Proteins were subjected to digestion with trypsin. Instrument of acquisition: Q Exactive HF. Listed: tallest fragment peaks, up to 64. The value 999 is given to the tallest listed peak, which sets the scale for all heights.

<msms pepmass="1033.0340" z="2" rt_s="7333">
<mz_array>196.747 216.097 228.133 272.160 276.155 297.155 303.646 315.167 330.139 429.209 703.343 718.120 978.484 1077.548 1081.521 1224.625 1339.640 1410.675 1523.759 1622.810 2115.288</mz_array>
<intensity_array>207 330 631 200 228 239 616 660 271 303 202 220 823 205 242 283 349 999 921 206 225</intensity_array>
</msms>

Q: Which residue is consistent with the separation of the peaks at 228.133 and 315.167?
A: A gap of 87.034 fits serine (S), residue mass 87.032.

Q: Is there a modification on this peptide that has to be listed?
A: None.

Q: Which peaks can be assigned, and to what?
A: y2 +KE = 276.16; y9 = 978.48; y10 +V = 1077.55; y11 +F = 1224.63; y12 +D = 1339.64; y13 +A = 1410.68; y14 +L = 1523.76; y15 +V = 1622.81; b2 +IN = 228.13; b3 +S = 315.17; b3-H2O = 297.16; int(SQ) = 216.10; int(NSQ) = 330.14; int(NSQV) = 429.21

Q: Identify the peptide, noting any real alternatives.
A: INSQVLADFVGAQFADLKE (0.99)